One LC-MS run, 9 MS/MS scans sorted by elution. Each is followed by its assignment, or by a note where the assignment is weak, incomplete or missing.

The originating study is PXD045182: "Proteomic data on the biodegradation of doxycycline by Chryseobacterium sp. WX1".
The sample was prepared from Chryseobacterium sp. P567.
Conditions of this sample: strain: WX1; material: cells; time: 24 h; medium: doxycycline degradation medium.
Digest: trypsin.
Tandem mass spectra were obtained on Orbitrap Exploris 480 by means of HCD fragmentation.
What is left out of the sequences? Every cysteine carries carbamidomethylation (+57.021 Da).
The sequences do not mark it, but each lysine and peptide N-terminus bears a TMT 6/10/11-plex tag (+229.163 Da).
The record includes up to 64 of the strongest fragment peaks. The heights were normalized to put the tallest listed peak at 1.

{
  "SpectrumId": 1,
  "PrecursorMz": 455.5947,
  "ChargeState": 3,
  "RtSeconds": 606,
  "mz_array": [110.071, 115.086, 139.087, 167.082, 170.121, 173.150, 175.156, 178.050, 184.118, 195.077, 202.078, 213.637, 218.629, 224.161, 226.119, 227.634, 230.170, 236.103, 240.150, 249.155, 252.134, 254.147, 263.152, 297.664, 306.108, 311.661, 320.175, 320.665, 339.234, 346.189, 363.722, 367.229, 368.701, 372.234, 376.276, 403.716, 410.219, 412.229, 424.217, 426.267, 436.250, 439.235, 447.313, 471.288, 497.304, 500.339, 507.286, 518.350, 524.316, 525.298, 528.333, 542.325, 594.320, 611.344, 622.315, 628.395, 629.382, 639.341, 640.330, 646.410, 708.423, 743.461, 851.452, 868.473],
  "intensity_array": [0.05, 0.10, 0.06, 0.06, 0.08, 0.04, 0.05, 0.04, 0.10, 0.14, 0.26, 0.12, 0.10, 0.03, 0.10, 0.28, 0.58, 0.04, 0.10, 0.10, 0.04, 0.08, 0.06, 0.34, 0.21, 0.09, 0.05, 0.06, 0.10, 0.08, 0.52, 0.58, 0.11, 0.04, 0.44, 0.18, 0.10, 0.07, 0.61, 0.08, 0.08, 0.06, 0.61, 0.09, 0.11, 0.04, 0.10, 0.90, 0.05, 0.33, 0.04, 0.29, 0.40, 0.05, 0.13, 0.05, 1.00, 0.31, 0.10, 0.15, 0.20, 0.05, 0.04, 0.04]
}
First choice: HSAN(-17.03)PQAAK (prob. 70%)
What each peak is: y1 376.276; y2 447.313; y2++ 224.161; y3 518.350; y4 646.410; y5 743.461; y5++ 372.234; b1 367.229; b1++ 184.118; b2++ 227.634; b3 525.298; b3++ 263.152; b4 622.315; b4++ 311.661; b6++ 424.217; y3-H2O 500.339; y4-H2O 628.395; y4-NH3 629.382; y5-NH3++ 363.722; y6-NH3++ 412.229; b2-H2O 436.250; b2-H2O++ 218.629; b3-H2O 507.286; b3-H2O++ 254.147; a1 339.234; a2 426.267; a3 497.304; a4 594.320; internal-N(-17.03)P-CO 167.082; internal-N(-17.03)P 195.077; internal-PQ 226.119; imm H 110.071; intact tag 230.170

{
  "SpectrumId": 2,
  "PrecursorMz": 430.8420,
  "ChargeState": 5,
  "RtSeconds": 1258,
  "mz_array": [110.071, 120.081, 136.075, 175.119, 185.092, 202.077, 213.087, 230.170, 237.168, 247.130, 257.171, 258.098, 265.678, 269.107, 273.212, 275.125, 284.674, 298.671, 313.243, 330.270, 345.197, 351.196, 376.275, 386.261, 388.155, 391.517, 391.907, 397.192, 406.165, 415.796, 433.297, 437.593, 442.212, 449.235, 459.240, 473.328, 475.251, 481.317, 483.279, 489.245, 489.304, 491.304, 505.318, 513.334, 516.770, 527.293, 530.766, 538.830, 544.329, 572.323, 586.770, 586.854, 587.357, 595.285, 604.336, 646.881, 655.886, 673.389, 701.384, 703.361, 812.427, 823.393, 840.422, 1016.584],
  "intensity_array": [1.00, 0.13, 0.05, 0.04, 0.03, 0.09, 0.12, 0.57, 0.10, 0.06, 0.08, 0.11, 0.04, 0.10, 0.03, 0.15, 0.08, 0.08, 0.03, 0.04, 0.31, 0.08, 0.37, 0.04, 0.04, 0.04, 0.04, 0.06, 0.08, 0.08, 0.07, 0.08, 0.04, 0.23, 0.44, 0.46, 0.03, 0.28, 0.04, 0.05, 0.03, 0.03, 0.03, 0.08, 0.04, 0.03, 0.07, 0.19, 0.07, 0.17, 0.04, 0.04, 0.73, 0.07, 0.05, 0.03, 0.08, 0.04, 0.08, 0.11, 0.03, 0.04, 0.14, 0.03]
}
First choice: N(+0.98)NLMHHPDMKPK (prob. 98%)
Modifications: deamidation on N1 | Matched intensity: 78%
What each peak is: y1 376.275; y2 473.328; y2++ 237.168; y3++ 415.796; y4++ 481.317; y5++ 538.830; y6++ 587.357; y6+++ 391.907; y7++ 655.886; y7+++ 437.593; y8+++ 483.279; b1 345.197; b2 459.240; b3 572.323; b4 703.361; b5 840.422; b6++ 489.245; b8++ 595.285; b8+++ 397.192; y7-H2O++ 646.881; b2-NH3 442.212; b5-NH3 823.393; b8-NH3++ 586.770; a3 544.329; a5 812.427; internal-PD-CO 185.092; internal-PD 213.087; internal-HH-CO 247.130; internal-MH 269.107; internal-HH 275.125; internal-MHH 406.165; internal-MK 489.304; internal-DMK 604.336; internal-PDMK 701.384; imm H 110.071; intact tag 230.170

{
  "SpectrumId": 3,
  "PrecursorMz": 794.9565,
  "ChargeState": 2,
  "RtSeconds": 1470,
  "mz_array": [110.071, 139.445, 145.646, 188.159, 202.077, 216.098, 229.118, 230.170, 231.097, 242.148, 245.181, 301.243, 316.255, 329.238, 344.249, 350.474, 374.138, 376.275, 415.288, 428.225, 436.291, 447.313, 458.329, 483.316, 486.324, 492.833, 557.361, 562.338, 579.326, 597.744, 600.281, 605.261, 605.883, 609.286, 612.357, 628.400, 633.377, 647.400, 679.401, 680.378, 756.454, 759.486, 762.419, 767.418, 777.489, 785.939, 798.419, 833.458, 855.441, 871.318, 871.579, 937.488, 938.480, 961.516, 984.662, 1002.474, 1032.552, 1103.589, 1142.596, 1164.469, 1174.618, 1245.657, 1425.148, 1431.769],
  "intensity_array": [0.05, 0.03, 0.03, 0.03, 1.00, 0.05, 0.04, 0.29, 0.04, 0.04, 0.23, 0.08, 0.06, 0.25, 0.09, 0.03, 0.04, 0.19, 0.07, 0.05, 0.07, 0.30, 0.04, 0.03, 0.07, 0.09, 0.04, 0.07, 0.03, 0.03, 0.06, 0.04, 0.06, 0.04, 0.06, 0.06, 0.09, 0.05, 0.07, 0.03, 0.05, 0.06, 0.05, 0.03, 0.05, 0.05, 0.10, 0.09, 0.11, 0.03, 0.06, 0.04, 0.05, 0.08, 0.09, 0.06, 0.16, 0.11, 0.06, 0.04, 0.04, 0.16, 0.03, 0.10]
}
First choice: LAAAAQAEADAK picked at isotope +1 (prob. 50%); else IAAAAQAEADAK picked at isotope +1 (prob. 50%)
What each peak is (first sequence): y1 376.275; y2 447.313; y3 562.338; y4 633.377; y5 762.419; y6 833.458; y7 961.516; y8 1032.552; y9 1103.589; y10 1174.618; y11 1245.657; prec-NH3++ 785.939; intact tag 230.170

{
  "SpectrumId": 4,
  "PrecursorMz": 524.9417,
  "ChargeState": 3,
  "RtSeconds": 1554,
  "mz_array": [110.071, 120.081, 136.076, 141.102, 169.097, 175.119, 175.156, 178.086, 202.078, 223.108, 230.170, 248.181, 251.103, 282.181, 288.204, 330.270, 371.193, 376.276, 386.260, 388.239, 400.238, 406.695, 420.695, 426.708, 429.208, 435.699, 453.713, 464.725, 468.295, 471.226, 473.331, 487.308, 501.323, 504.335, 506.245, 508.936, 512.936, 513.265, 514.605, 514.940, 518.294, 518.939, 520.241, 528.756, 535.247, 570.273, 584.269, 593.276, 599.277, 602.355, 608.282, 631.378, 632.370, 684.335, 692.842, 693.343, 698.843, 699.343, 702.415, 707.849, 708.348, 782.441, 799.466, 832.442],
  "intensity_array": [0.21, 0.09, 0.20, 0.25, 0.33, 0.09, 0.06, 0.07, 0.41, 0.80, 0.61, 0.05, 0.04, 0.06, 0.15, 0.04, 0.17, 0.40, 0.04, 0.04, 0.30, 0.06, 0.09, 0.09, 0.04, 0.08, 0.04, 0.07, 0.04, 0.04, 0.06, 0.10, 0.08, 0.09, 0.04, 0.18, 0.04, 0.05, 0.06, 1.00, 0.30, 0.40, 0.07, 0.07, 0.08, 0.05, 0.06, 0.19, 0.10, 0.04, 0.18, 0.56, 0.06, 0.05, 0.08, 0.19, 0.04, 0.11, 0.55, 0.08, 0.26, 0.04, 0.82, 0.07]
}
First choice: no confident match

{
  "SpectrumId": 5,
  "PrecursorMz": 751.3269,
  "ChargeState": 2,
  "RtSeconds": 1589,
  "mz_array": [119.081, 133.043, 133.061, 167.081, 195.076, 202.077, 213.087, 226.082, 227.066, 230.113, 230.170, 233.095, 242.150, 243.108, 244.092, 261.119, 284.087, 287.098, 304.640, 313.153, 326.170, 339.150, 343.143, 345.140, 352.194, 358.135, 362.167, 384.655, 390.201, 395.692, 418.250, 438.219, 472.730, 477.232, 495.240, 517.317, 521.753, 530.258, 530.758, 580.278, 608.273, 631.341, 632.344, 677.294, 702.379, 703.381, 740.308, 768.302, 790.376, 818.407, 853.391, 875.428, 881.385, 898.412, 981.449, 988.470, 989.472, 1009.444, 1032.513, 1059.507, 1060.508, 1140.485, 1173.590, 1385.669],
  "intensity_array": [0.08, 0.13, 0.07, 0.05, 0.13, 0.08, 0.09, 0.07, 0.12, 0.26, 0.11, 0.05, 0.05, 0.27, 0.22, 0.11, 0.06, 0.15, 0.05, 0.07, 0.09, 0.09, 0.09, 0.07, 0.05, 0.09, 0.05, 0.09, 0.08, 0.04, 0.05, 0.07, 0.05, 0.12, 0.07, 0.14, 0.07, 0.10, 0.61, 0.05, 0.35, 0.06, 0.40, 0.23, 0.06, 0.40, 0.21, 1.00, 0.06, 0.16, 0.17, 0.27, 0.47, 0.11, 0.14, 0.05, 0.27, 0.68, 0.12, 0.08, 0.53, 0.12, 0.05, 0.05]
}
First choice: CSMCIQMTQN (prob. 99%)
Modifications: only the fixed ones | Matched intensity: 43%
What each peak is: y1 133.061; y2 261.119; y3 362.167; b1 390.201; b2 477.232; b3 608.273; b4 768.302; b5 881.385; b6 1009.444; b7 1140.485; y2-H2O 243.108; y2-NH3 244.092; y3-NH3 345.140; a3 580.278; a4 740.308; a5 853.391; a6 981.449; imm C(cam) 133.043; intact tag 230.170

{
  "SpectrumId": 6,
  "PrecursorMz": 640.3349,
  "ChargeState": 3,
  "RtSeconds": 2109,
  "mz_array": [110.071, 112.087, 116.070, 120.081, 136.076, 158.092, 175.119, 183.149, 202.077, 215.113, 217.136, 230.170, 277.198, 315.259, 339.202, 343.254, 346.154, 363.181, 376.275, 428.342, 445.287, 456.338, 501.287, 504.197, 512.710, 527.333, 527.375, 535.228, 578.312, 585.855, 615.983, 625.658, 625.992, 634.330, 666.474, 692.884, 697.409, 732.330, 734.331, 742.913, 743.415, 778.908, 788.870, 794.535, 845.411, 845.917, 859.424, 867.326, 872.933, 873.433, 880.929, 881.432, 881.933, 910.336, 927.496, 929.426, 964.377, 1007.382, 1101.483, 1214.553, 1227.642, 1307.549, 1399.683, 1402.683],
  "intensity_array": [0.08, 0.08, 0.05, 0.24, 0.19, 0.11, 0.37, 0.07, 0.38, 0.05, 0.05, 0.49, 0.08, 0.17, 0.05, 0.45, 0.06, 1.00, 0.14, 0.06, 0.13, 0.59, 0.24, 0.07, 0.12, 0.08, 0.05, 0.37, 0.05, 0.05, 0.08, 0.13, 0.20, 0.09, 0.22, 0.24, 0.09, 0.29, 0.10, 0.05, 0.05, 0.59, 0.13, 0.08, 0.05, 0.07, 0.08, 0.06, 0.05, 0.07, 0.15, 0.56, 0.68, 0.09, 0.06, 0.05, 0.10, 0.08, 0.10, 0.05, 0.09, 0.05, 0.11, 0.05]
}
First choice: LIPIQTPPSADGDMGR, carrying a sodium ion in place of a proton (+21.982 Da) at an undetermined site (prob. 90%)
What each peak is: y1 175.119; y3 363.181; y5 535.228; y10++ 512.710; y14++ 732.330; y15++ 788.870; b1 343.254; b2 456.338; b4 666.474; b5 794.535; y1-NH3 158.092; y2-NH3 215.113; y3-NH3 346.154; y9-NH3 910.336; y10-NH3 1007.382; y10-NH3++ 504.197; a1 315.259; a2 428.342; prec-H2O+++ 634.330; internal-PIQ 339.202; imm R-NH3 112.087; intact tag 230.170

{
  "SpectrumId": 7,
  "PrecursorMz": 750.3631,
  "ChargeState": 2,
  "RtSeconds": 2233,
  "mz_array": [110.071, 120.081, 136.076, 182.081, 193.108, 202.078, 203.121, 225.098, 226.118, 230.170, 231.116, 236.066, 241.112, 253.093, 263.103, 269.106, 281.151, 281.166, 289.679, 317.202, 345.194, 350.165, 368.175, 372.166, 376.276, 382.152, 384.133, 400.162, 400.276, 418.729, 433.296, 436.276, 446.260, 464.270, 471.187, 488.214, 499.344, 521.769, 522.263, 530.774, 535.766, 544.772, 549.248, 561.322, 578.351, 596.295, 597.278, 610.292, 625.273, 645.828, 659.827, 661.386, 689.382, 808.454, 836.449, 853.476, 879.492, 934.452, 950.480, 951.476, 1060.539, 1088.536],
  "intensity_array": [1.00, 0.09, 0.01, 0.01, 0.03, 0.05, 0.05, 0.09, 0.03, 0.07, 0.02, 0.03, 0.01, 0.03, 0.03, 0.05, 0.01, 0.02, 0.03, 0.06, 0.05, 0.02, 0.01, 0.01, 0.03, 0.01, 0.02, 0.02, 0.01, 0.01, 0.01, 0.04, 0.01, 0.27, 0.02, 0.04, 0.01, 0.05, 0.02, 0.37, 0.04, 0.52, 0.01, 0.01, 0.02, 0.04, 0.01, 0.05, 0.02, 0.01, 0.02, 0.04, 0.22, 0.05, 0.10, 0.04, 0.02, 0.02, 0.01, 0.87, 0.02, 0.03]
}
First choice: SFPQFDHMVY (prob. 99%)
Modifications: only the fixed ones | Matched intensity: 81%
What each peak is: y1 182.081; y2 281.151; y4 549.248; b1 317.202; b2 464.270; b3 561.322; b4 689.382; b5 836.449; b6 951.476; b7 1088.536; b7++ 544.772; b8++ 610.292; b9++ 659.827; b2-H2O 446.260; b6-NH3 934.452; b7-H2O++ 535.766; a2 436.276; a4 661.386; a5 808.454; a7 1060.539; internal-MV-CO 203.121; internal-DH-CO 225.098; internal-PQ 226.118; internal-MV 231.116; internal-HM-CO 241.112; internal-DH 253.093; internal-FD 263.103; internal-HM 269.106; internal-HMV 368.175; internal-DHM 384.133; internal-FDH 400.162; internal-PQFD 488.214; internal-PQFDH 625.273; imm H 110.071; imm F 120.081; imm Y 136.076; intact tag 230.170

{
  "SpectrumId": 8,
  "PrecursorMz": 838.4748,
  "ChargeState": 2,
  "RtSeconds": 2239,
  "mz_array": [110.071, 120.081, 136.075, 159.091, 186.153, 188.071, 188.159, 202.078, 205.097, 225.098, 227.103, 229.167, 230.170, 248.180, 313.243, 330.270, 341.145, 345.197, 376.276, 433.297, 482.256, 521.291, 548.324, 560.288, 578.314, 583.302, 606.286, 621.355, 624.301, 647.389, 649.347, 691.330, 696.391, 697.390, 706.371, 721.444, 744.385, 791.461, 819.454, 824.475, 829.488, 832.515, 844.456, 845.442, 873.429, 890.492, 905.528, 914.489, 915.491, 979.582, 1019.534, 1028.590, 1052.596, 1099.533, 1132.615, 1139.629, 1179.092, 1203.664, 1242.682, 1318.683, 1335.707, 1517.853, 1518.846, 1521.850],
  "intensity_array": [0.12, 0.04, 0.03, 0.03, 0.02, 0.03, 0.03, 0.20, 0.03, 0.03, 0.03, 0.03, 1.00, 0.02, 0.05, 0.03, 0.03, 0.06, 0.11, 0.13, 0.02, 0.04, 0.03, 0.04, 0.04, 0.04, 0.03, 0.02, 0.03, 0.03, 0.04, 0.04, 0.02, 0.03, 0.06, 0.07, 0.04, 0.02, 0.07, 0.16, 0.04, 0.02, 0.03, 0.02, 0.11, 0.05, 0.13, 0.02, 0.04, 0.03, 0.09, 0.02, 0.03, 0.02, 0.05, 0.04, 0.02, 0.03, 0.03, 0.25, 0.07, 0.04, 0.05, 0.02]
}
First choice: SGFGAGLAELAD(-18.01)K (prob. 40%)
What each peak is: y1 376.276; b3 521.291; b4 578.314; b5 649.347; b6 706.371; b7 819.454; b8 890.492; b9 1019.534; b10 1132.615; b11 1203.664; a5 621.355; a7 791.461; imm F 120.081; intact tag 230.170

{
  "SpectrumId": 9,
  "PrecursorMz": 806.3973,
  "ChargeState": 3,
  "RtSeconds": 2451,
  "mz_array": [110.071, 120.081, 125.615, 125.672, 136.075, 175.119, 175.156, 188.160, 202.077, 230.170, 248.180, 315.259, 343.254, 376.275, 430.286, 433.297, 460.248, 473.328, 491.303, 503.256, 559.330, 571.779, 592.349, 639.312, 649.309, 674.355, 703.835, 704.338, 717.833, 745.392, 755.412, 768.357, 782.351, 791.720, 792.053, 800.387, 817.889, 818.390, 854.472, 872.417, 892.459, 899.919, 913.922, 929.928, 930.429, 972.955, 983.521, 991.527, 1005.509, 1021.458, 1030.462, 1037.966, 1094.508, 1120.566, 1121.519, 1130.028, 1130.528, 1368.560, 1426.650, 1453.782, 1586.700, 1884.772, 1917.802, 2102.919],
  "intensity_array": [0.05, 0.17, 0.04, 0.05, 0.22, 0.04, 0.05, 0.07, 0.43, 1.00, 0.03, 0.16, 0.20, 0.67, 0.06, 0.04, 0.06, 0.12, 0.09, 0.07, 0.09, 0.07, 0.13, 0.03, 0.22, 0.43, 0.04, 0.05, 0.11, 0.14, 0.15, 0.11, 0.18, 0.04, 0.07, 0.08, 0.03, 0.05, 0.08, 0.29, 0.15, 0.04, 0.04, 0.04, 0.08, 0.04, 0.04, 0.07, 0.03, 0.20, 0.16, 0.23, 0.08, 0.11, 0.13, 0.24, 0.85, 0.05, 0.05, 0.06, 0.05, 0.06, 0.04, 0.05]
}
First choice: ISEDAFVEYEEVYTDK with a sodium ion in place of a proton (+21.982 Da); the site is not settled (prob. 90%)
What each peak is: y1 376.275; y2 491.303; y3 592.349; y4 755.412; y6 1005.509; y6++ 503.256; y8++ 649.309; y9 1426.650; y12++ 872.417; y13++ 929.928; y15++ 1037.966; b1 343.254; b2 430.286; b3 559.330; b4 674.355; b5 745.392; b6 892.459; b7 991.527; b8 1120.566; a1 315.259; prec-H2O+++ 800.387; imm F 120.081; imm Y 136.075; intact tag 230.170; y13++ isotope 930.429